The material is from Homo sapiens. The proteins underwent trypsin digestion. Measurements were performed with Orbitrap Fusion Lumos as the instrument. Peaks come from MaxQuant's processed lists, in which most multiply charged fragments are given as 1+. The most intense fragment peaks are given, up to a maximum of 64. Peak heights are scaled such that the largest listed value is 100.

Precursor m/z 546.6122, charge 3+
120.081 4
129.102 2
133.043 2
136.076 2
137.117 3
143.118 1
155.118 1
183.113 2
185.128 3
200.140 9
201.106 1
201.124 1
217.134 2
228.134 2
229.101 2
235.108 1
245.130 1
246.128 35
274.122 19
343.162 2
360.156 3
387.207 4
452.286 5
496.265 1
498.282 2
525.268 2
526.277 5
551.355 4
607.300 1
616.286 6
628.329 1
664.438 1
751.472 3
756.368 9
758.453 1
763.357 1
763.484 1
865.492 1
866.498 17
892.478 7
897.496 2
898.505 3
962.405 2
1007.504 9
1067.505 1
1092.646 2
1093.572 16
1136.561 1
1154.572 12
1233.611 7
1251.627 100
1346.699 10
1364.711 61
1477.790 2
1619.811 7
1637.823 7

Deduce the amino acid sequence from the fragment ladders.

The neutral mass calculated from the precursor m/z 546.6122 and charge 3+ is 1636.815 Da.

Starting from water plus a proton (19.018), the y series reads from the C-terminus:
y1 185.128: +166.110 = R(+10.01)
y ion 526.277: +341.149 = an unread stretch
y ion 756.368: +230.091 = a gap, perhaps E + T, or M + V
y ion 892.478: +136.110 = K(+8.01)
y ion 1007.504: +115.026 = D
y ion 1154.572: +147.068 = F
y ion 1251.627: +97.055 = P
y ion 1364.711: +113.084 = L/I
y ion 1477.790: +113.079 = L/I
Remainder from the last y ion to MH+: 160.03 = C(+57.02)

The b ladder begins at 1.007 (a proton) and is read from the N-terminus:
b2 274.122: +273.115 = a gap, perhaps C(+57.02) + L/I, or S + W
b3 387.207: +113.085 = L/I

Putting the steps together: C(+57.02)LLPFDK(+8.01)<gap 230.091><gap 341.149>R(+10.01). This is not a full sequence. I and L are not distinguished.

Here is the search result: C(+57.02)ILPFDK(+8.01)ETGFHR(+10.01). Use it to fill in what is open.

ET accounts for the 230.091 gap (calc. 230.090).
GFH accounts for the 341.149 gap (calc. 341.149).
Total: 1636.815 Da calculated, 1636.815 Da from the precursor.

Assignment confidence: 99%
Explained peaks:
* 120.081 = immonium F
* 133.043 = a1
* 185.128 = y1
* 217.134 = internal PF-CO
* 245.130 = internal PF
* 246.128 = a2
* 274.122 = b2
* 360.156 = internal PFD
* 387.207 = b3
* 496.265 = internal PFDK(+8.01)
* 526.277 = y4
* 756.368 = y6
* 892.478 = y7
* 1007.504 = y8
* 1136.561 = y9-H2O
* 1154.572 = y9
* 1233.611 = y10-H2O
* 1251.627 = y10
* 1346.699 = y11-H2O
* 1364.711 = y11
* 1477.790 = y12
* 1637.823 = prec